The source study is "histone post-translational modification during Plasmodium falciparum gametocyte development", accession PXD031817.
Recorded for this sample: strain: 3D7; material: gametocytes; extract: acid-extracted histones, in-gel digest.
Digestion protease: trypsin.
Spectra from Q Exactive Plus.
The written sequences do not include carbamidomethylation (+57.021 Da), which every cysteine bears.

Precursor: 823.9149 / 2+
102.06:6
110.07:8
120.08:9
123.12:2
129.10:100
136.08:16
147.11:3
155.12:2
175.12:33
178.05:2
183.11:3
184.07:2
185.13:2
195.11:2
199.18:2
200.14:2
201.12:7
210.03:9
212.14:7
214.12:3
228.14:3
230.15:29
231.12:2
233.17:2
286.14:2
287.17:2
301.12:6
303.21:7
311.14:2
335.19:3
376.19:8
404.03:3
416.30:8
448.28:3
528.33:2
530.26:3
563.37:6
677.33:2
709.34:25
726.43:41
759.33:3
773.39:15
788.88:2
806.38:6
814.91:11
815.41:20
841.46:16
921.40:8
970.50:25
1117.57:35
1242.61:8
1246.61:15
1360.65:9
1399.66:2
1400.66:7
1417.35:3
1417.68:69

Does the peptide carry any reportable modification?
Negative.

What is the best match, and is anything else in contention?
TKGNEFEDYFLKR
Probability: 99%

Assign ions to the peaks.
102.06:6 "immonium E"
110.07:8 "unassigned"
120.08:9 "immonium F"
123.12:2 "unassigned"
129.10:100 "unassigned"
136.08:16 "immonium Y"
147.11:3 "unassigned"
155.12:2 "unassigned"
175.12:33 "y1"
178.05:2 "unassigned"
183.11:3 "unassigned"
184.07:2 "unassigned"
185.13:2 "unassigned"
195.11:2 "unassigned"
199.18:2 "unassigned"
200.14:2 "unassigned"
201.12:7 "unassigned"
210.03:9 "unassigned"
212.14:7 "b2-H2O"
214.12:3 "unassigned"
228.14:3 "unassigned"
230.15:29 "b2"
231.12:2 "unassigned"
233.17:2 "unassigned"
286.14:2 "unassigned"
287.17:2 "b3"
301.12:6 "internal-GNE"
303.21:7 "y2"
311.14:2 "unassigned"
335.19:3 "unassigned"
376.19:8 "unassigned"
404.03:3 "unassigned"
416.30:8 "y3"
448.28:3 "unassigned"
528.33:2 "unassigned"
530.26:3 "b5"
563.37:6 "y4"
677.33:2 "b6"
709.34:25 "y11++"
726.43:41 "y5"
759.33:3 "unassigned"
773.39:15 "y12++"
788.88:2 "unassigned"
806.38:6 "unassigned"
814.91:11 "precursor-H2O++"
815.41:20 "precursor-NH3++"
841.46:16 "y6"
921.40:8 "b8"
970.50:25 "y7"
1117.57:35 "y8"
1242.61:8 "unassigned"
1246.61:15 "y9"
1360.65:9 "y10"
1399.66:2 "y11-H2O"
1400.66:7 "y11-NH3"
1417.35:3 "unassigned"
1417.68:69 "y11"

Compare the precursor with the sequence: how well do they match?
The expected m/z is 823.9123, making the error +3.2 ppm.